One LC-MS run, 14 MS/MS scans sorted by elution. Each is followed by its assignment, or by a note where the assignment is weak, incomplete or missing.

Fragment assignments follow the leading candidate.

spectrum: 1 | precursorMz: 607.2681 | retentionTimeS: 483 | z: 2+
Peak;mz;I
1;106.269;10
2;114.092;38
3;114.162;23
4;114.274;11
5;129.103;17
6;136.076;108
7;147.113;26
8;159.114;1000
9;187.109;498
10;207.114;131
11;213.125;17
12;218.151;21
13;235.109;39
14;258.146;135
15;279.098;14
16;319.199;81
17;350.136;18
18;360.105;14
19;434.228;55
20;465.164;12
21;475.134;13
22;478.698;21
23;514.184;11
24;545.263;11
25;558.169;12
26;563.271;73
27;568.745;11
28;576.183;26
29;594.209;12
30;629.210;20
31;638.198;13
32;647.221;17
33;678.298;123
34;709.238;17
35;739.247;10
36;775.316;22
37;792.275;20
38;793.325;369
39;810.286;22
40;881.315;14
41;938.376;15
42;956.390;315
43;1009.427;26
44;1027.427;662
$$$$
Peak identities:
m/z 147.11: y1
m/z 218.15: y2
m/z 319.20: y3
m/z 434.23: y4
m/z 563.27: y5
m/z 678.30: y6
m/z 793.33: y7
m/z 956.39: y8
m/z 478.70: y8 2+
m/z 1027.43: y9
m/z 187.11: b2
m/z 258.15: b3
m/z 129.10: y1-H2O
m/z 545.26: y5-H2O
m/z 775.32: y7-H2O
m/z 938.38: y8-H2O
m/z 159.11: a2
m/z 207.11: int(AY-CO)
m/z 235.11: int(AY)
m/z 279.10: int(YD)
m/z 350.14: int(AYD)
m/z 360.11: int(DDE)
m/z 465.16: int(AYDD)
m/z 475.13: int(DDED)
m/z 136.08: Y immonium
Sequence: SVAYDDEDTAK
Match probability: 99%
Matched intensity: 92%
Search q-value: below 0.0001
From protein: RNAP delta factor (DEACI_0385, A0A8S0W1R3)
Protein positions: 93-103

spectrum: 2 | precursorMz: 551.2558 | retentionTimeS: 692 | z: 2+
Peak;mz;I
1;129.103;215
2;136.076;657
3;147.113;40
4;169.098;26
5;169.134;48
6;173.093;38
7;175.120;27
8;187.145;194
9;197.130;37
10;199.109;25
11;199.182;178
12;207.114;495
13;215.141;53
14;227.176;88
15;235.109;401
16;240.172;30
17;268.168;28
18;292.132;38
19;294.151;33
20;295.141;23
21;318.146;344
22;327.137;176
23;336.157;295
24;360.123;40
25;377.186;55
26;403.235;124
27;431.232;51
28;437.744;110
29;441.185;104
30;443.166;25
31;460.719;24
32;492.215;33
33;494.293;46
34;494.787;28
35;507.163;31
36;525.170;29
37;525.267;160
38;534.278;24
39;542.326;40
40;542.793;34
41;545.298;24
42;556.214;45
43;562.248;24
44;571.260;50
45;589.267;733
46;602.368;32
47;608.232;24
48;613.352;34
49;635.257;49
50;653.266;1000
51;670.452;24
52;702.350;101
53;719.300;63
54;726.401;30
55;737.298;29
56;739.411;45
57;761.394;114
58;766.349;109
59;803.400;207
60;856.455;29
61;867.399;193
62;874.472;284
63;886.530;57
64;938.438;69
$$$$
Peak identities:
m/z 147.11: y1
m/z 294.15: y2
m/z 441.19: y3
m/z 556.21: y4
m/z 653.27: y5
m/z 327.14: y5 2+
m/z 766.35: y6
m/z 867.40: y7
m/z 938.44: y8
m/z 235.11: b2
m/z 336.16: b3
m/z 129.10: y1-H2O
m/z 377.19: y3-CH4SO
m/z 492.22: y4-CH4SO
m/z 589.27: y5-CH4SO
m/z 635.26: y5-H2O
m/z 702.35: y6-CH4SO
m/z 803.40: y7-CH4SO
m/z 460.72: y8-H2O 2+
m/z 318.15: b3-H2O
m/z 431.23: b4-H2O
m/z 207.11: a2
m/z 173.09: int(AT)
m/z 187.15: int(TL-CO)
m/z 197.13: int(TL-H2O)
m/z 215.14: int(TL)
m/z 360.12: int(PDM[Oxidation])
m/z 507.16: int(PDM[Oxidation]M[Oxidation])
m/z 136.08: Y immonium
Sequence: YATLPDM[Oxidation]M[Oxidation]K
Match probability: 99%
Matched intensity: 74%
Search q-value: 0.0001
From protein: Electron transfer flavoprotein small subunit (DEACI_2541, A0A8S0WZA0)
Protein positions: 190-198

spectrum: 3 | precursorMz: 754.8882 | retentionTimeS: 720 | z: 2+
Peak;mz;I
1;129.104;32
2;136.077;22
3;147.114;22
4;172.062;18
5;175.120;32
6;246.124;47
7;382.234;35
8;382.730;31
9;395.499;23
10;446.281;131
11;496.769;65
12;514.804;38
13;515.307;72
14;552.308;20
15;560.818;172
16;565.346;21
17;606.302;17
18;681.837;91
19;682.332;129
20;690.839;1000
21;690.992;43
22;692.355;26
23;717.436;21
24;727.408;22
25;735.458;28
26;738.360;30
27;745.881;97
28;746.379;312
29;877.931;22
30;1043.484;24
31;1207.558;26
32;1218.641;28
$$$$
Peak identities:
m/z 147.11: y1
m/z 565.35: y4
m/z 735.46: y6
m/z 446.28: y7 2+
m/z 560.82: y9 2+
m/z 1043.48: b9
m/z 681.84: b11 2+
m/z 129.10: y1-H2O
m/z 552.31: y9-NH3 2+
m/z 1218.64: y10-NH3
m/z 246.12: a2
m/z 745.88: p-H2O 2+
m/z 746.38: p-NH3 2+
m/z 136.08: Y immonium
Sequence: SWDNDRAVVYRK
Match probability: 99%
Matched intensity: 39%
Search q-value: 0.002
From protein: Pyruvate, phosphate dikinase (DEACI_1288, A0A8S0X7P4)
Protein positions: 212-223

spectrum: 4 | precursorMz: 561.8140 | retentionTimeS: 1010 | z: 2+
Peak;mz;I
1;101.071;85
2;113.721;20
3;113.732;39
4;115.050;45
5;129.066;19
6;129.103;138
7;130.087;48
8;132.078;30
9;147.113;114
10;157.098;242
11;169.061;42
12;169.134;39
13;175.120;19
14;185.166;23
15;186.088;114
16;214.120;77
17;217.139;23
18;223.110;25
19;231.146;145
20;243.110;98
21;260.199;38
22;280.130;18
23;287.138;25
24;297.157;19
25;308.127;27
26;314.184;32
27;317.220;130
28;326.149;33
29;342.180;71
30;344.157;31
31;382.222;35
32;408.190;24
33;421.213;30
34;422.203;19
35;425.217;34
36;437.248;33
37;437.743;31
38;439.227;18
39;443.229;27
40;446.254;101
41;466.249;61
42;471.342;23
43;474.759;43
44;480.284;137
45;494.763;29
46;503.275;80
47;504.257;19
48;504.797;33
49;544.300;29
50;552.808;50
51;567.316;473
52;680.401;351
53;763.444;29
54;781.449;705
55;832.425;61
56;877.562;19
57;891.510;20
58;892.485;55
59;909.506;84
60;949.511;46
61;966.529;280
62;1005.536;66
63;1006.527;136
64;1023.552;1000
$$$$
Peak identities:
m/z 147.11: y1
m/z 260.20: y2
m/z 317.22: y3
m/z 480.28: y4
m/z 567.32: y5
m/z 680.40: y6
m/z 781.45: y7
m/z 909.51: y8
m/z 966.53: y9
m/z 1023.55: y10
m/z 157.10: b2
m/z 214.12: b3
m/z 342.18: b4
m/z 443.23: b5
m/z 130.09: y1-NH3
m/z 763.44: y7-H2O
m/z 382.22: y7-H2O 2+
m/z 892.49: y8-NH3
m/z 446.25: y8-H2O 2+
m/z 949.51: y9-NH3
m/z 474.76: y9-H2O 2+
m/z 1005.54: y10-H2O
m/z 1006.53: y10-NH3
m/z 503.28: y10-H2O 2+
m/z 425.22: b5-H2O
m/z 129.10: a2
m/z 314.18: a4
m/z 552.81: p-H2O 2+
m/z 115.05: int(GG)
m/z 186.09: int(GQ)
m/z 243.11: int(GGQ)
m/z 287.14: int(GQT)
m/z 308.13: int(SYG)
m/z 344.16: int(GGQT)
m/z 421.21: int(ISYG)
m/z 101.07: Q immonium
Sequence: VGGQTISYGLK
Match probability: 99%
Matched intensity: 85%
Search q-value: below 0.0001
From protein: Basic membrane protein (DEACI_0588, A0A8S0XX55)
Protein positions: 292-302

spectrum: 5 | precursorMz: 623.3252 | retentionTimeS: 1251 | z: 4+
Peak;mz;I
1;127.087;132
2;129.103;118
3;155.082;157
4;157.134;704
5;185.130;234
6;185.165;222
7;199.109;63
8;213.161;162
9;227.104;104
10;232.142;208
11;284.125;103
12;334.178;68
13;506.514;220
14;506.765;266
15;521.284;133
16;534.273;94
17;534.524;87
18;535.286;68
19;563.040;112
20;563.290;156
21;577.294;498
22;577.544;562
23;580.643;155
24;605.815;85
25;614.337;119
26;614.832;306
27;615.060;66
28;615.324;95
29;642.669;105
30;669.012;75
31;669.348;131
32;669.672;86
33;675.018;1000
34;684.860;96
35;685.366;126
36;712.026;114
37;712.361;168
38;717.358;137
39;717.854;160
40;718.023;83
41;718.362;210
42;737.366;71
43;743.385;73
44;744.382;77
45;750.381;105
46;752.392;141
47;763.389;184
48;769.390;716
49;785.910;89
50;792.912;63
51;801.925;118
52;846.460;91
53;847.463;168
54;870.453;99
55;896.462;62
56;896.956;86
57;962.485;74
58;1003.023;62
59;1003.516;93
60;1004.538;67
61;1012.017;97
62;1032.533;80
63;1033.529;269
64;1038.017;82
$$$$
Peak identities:
m/z 232.14: y2
m/z 521.28: y9 2+
m/z 752.39: y13 2+
m/z 801.93: y14 2+
m/z 870.45: y15 2+
m/z 580.64: y15 3+
m/z 642.67: y16 3+
m/z 1012.02: y17 2+
m/z 675.02: y17 3+
m/z 750.38: y19 3+
m/z 563.04: y19 4+
m/z 769.39: y20 3+
m/z 185.13: b2
m/z 577.29: y10-NH3 2+
m/z 743.39: y13-H2O 2+
m/z 792.91: y14-H2O 2+
m/z 1003.02: y17-H2O 2+
m/z 1003.52: y17-NH3 2+
m/z 157.13: a2
m/z 127.09: int(GP-CO)
m/z 155.08: int(GP)
m/z 199.11: int(PT)
m/z 227.10: int(PE)
m/z 284.13: int(GPE)
m/z 334.18: int(VAY)
m/z 563.29: y19 4+ iso1
Sequence: ALGPEPWHVAYVEPSRRPTDGR
Match probability: 90%
Matched intensity: 51%
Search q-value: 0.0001
From protein: Glycine--tRNA ligase alpha subunit (glyQ, A0A8S0WRR2)
Protein positions: 87-108

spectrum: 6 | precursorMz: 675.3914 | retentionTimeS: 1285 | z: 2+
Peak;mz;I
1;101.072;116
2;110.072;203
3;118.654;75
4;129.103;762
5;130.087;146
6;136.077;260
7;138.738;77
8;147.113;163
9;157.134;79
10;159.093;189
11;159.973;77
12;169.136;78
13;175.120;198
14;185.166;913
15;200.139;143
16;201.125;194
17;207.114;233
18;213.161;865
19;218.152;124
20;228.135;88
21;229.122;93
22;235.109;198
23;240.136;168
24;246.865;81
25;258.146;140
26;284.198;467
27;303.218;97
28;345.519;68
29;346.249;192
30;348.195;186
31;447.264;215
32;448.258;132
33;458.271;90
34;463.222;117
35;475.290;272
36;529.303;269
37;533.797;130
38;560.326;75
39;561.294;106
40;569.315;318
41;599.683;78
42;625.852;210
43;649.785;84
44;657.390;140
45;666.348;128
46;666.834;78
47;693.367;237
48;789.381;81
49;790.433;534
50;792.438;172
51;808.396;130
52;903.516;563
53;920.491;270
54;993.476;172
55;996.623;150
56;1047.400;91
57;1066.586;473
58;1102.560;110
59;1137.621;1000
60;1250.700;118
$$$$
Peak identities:
m/z 147.11: y1
m/z 218.15: y2
m/z 346.25: y3
m/z 475.29: y4
m/z 790.43: y7
m/z 903.52: y8
m/z 1066.59: y9
m/z 533.80: y9 2+
m/z 1137.62: y10
m/z 569.32: y10 2+
m/z 1250.70: y11
m/z 625.85: y11 2+
m/z 213.16: b2
m/z 284.20: b3
m/z 447.26: b4
m/z 129.10: y1-H2O
m/z 130.09: y1-NH3
m/z 200.14: y2-H2O
m/z 201.13: y2-NH3
m/z 458.27: y4-NH3
m/z 657.39: y6-H2O
m/z 185.17: a2
m/z 207.11: int(AY-CO)
m/z 229.12: int(LD)
m/z 235.11: int(AY)
m/z 240.14: int(EK-H2O)
m/z 258.15: int(EK)
m/z 348.20: int(LAY)
m/z 463.22: int(AYLD)
m/z 136.08: Y immonium
Sequence: VLAYLDTVEKAK
Match probability: 99%
Matched intensity: 71%
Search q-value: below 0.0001
From protein: MarR-type HTH domain (DEACI_0670, A0A8S0WW30)
Protein positions: 14-25

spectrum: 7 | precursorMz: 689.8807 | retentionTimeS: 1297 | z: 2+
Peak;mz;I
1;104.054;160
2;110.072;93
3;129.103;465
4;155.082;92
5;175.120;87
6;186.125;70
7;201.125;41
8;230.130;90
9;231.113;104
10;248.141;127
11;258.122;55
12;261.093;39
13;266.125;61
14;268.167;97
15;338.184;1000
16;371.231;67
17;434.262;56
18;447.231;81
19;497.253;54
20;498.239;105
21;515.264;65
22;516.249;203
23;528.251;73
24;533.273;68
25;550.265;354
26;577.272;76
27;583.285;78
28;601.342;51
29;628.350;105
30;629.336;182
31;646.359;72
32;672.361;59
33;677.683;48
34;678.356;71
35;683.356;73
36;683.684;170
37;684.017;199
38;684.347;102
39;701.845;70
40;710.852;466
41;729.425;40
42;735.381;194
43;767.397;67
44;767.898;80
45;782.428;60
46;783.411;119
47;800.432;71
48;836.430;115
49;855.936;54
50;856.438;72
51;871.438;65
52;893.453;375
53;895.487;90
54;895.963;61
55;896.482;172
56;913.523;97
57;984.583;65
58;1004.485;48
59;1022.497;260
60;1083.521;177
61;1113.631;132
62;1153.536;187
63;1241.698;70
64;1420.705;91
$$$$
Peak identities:
m/z 175.12: y1
m/z 729.43: y6
m/z 984.58: y9
m/z 1113.63: y10
m/z 1241.70: y11
m/z 266.13: b2
m/z 110.07: H immonium
Sequence: HQEAAIALLQER
Match probability: 90%
Matched intensity: 7%
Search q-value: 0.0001
From protein: Uncharacterized protein (DEACI_1926, A0A8S0WFQ9)
Protein positions: 201-212
Probable co-eluting peptide: QFKEIPGIMEGTGKPDYR, charge 3, m/z 689.35; its peaks: y2 338.18, b4 533.27, y4 550.27, b5 646.36, y5 678.36, y6 735.38, b7 800.43, y7 836.43, y8 893.45, b8 913.52, y9 1022.50, y10 1153.54

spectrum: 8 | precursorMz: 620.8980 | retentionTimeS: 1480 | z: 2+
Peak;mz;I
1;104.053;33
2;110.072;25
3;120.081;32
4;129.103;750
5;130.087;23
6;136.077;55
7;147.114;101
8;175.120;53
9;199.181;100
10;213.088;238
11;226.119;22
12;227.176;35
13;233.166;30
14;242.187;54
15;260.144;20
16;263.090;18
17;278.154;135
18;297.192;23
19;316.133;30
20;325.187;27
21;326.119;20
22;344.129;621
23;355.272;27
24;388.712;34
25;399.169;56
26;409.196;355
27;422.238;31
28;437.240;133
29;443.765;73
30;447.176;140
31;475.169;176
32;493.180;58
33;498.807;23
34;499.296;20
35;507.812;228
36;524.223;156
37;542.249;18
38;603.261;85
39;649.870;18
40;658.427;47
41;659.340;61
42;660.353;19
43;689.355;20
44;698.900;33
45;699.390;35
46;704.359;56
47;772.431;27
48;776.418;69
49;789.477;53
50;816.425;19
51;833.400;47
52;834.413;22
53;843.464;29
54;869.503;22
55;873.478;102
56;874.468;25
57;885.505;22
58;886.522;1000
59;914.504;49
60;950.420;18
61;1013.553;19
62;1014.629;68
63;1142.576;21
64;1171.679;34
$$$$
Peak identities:
m/z 175.12: y1
m/z 658.43: y6
m/z 886.52: y8
m/z 443.77: y8 2+
m/z 507.81: y9 2+
m/z 227.18: b2
m/z 355.27: b3
m/z 869.50: y8-NH3
m/z 498.81: y9-H2O 2+
m/z 499.30: y9-NH3 2+
m/z 199.18: a2
m/z 104.05: M immonium
Sequence: LLKPMGILVTR
Match probability: 99%
Matched intensity: 28%
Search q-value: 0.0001
From protein: Recombination protein RecR (recR, A0A8S0W1T3)
Protein positions: 159-169

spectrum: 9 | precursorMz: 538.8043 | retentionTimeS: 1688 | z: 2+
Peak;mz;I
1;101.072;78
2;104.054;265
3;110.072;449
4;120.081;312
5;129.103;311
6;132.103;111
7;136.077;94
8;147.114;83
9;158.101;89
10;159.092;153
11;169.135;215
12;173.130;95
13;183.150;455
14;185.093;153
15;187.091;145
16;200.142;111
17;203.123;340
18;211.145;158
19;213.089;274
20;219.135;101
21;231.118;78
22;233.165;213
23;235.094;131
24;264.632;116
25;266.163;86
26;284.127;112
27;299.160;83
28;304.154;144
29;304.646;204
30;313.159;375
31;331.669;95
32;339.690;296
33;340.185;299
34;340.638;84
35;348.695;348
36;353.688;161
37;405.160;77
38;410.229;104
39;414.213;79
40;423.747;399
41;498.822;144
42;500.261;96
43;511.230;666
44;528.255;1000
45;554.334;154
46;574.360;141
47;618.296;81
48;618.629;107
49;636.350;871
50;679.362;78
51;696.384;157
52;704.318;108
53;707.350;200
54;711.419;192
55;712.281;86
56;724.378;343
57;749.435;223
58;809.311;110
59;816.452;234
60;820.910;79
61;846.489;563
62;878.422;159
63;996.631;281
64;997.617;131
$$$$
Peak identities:
m/z 636.35: y6
m/z 749.44: y7
m/z 846.49: y8
m/z 423.75: y8 2+
m/z 231.12: b2
m/z 203.12: a2
m/z 104.05: M immonium
m/z 120.08: F immonium
Sequence: MVPIGTVFGR
Match probability: 90%
Matched intensity: 22%
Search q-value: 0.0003
From protein: Chemotaxis protein CheA (DEACI_0275, A0A8S0VYF8)
Protein positions: 413-422
Probable co-eluting peptide: QERNPVIPDASGHDEWFHKLNSL, charge 5, m/z 538.67; its peaks: y1 132.10, y2 219.14, b3 414.21, b4 528.26, y5 574.36, y6 711.42, b6 724.38

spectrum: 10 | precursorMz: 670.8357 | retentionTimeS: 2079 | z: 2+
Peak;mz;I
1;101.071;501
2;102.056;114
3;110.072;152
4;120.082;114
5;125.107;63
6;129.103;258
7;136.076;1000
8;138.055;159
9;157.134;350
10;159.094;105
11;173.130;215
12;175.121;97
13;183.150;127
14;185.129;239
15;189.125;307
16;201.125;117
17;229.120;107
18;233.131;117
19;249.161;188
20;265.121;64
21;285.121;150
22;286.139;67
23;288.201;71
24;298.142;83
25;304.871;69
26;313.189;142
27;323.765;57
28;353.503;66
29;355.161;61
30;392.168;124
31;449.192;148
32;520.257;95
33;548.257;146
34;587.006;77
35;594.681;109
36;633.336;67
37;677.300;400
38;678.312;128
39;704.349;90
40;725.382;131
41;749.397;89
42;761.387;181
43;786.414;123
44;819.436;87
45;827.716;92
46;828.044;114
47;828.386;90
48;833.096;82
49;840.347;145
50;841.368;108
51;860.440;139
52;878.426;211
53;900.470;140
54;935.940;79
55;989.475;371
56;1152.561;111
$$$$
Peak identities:
m/z 189.13: y2
m/z 185.13: b2
m/z 313.19: b3
m/z 704.35: b6
m/z 860.44: b8
m/z 989.48: b9
m/z 157.13: a2
m/z 392.17: int(PYM)
m/z 449.19: int(PYMG)
m/z 548.26: int(PYMGV)
m/z 677.30: int(PYMGVE)
m/z 101.07: Q immonium
m/z 102.06: E immonium
m/z 136.08: Y immonium
Sequence: ALQPYMGVEYIG
Match probability: 99%
Matched intensity: 46%
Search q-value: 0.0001
From protein: Serine--tRNA ligase (serS, A0A8S0W1T1)
Protein positions: 410-421

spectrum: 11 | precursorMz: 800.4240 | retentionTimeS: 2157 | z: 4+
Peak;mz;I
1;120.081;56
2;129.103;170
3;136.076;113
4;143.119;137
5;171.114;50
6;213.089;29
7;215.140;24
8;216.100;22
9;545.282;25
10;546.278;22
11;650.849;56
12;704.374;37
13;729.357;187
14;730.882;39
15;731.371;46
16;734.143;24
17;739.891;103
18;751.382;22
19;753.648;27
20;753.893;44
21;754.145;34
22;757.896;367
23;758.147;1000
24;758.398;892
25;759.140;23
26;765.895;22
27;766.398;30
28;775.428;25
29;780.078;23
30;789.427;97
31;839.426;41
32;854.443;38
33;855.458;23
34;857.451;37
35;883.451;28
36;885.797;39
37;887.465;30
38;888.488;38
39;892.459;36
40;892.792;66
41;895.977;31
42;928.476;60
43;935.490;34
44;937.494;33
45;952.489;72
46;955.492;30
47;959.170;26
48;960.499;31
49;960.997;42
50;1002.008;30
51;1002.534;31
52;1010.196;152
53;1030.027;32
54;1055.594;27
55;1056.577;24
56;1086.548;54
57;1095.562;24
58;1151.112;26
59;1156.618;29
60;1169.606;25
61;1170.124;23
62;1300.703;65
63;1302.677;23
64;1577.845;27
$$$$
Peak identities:
m/z 729.36: y6
m/z 857.45: y7
m/z 1156.62: y10
m/z 883.45: y15 2+
m/z 854.44: y22 3+
m/z 892.46: y23 3+
m/z 1010.20: y27 3+
m/z 757.90: y27 4+
m/z 171.11: b2
m/z 789.43: b9-NH3
m/z 143.12: a2
m/z 120.08: F immonium
m/z 136.08: Y immonium
m/z 758.15: y27 4+ iso1
m/z 758.40: y27 4+ iso2
m/z 892.79: y23 3+ iso1
Sequence: AVPGAKNPADRIKDFAEYVEGLKPEEAQR
Match probability: 90%
Matched intensity: 65%
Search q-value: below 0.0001
From protein: Dihydroprymidine dehydrogenase domain II, 4Fe-4S cluster (DEACI_4127, A0A8S0WRH5)
Protein positions: 588-616

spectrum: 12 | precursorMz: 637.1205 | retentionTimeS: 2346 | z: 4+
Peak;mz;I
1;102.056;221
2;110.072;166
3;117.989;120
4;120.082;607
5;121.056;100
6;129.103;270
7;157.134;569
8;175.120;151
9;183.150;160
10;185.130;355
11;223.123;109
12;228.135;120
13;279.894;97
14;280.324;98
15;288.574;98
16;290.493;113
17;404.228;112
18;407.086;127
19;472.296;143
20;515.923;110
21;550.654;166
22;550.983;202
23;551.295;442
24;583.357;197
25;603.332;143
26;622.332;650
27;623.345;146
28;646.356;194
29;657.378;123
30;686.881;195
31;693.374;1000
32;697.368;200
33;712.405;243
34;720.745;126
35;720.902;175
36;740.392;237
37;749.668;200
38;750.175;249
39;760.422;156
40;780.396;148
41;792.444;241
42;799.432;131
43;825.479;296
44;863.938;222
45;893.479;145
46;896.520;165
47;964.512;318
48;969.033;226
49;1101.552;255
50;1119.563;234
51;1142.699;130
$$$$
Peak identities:
m/z 175.12: y1
m/z 799.43: y7
m/z 550.65: y15 3+
m/z 712.41: b6
m/z 825.48: b7
m/z 896.52: b8
m/z 102.06: a1
m/z 550.98: y15 3+ iso1
Sequence: ERVVDLLAPLADEIIVTKPNSPR
Match probability: 60%
Close rivals: other (prob. 40%)
Probable co-eluting peptide: ALFDEKGWATVAAFQTR, charge 3, m/z 637.67; its peaks: b2 185.13, y3 404.23, y4 551.30, y5 622.33, y6 693.37, y7 792.44

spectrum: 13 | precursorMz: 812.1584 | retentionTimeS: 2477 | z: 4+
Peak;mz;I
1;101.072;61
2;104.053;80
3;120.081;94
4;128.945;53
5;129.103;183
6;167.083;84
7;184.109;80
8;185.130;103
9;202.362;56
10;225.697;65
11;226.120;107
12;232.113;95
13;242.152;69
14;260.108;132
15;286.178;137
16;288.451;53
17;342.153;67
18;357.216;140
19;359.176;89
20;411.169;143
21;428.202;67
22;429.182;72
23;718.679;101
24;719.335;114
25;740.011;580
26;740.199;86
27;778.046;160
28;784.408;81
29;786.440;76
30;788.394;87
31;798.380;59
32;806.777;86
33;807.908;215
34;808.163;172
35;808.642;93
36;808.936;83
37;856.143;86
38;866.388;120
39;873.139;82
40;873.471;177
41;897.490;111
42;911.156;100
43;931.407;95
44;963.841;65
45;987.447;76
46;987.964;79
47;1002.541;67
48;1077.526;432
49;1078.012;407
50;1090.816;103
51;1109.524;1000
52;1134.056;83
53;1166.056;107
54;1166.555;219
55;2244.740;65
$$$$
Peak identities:
m/z 866.39: y15 2+
m/z 987.45: y17 2+
m/z 740.01: y19 3+
m/z 1166.06: y20 2+
m/z 260.11: b2
m/z 359.18: b3
m/z 1134.06: y20-CH4SO 2+
m/z 342.15: b3-NH3
m/z 428.20: b4-H2O
m/z 429.18: b4-NH3
m/z 784.41: b8-H2O
m/z 897.49: b9-H2O
m/z 101.07: a1
m/z 232.11: a2
m/z 185.13: int(IA)
m/z 286.18: int(IAT)
m/z 357.22: int(IATA)
m/z 104.05: M immonium
m/z 120.08: F immonium
m/z 1166.56: y20 2+ iso1
Sequence: QMVSIATALIPFLEHDDANRALM[Oxidation]GSNMQR
Match probability: 40%
Close rivals: QMVSIATALIPFLEHDDANRALMGSNM[Oxidation]QR (prob. 15%); other (prob. 45%)
Too few site-determining ions to place the modification firmly.

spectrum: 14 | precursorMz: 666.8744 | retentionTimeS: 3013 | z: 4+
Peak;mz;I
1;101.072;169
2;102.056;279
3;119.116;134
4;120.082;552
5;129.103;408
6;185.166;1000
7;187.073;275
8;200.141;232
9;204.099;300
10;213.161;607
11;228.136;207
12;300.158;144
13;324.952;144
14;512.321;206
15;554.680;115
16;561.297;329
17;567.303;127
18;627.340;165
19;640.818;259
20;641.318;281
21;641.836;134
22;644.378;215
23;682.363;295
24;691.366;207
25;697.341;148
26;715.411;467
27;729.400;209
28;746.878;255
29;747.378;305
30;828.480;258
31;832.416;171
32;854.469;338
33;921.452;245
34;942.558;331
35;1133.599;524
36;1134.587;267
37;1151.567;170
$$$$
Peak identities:
m/z 204.10: y2
m/z 644.38: y6
m/z 715.41: y7
m/z 213.16: b2
m/z 1133.60: b12
m/z 567.30: b12 2+
m/z 691.37: b14 2+
m/z 187.07: y2-NH3
m/z 300.16: y3-NH3
m/z 682.36: b14-H2O 2+
m/z 746.88: b15-H2O 2+
m/z 185.17: a2
m/z 200.14: int(AK)
m/z 228.14: int(NL)
m/z 101.07: Q immonium
m/z 102.06: E immonium
m/z 120.08: F immonium
m/z 747.38: b15-H2O 2+ iso1
Sequence: VLADLAVHDAGAFTELVNLAKAQINA
Match probability: 90%
Matched intensity: 59%
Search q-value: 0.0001
From protein: Large ribosomal subunit protein bL20 (rplT, A0A8S0W1U9)
Protein positions: 94-119

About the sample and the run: Species of origin: Acididesulfobacillus acetoxydans. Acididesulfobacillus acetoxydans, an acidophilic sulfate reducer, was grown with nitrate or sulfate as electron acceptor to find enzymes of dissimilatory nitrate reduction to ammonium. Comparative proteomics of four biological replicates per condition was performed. Sample details: strain: DSM 29876; material: cells; medium: anoxic basal medium with glycerol and yeast extract; time: mid-exponential phase; treatment: sulfate as electron acceptor (20 mM sulfate). Peptides were generated by digestion with trypsin. Recorded with HCD fragmentation (instrument: Orbitrap Exploris 480).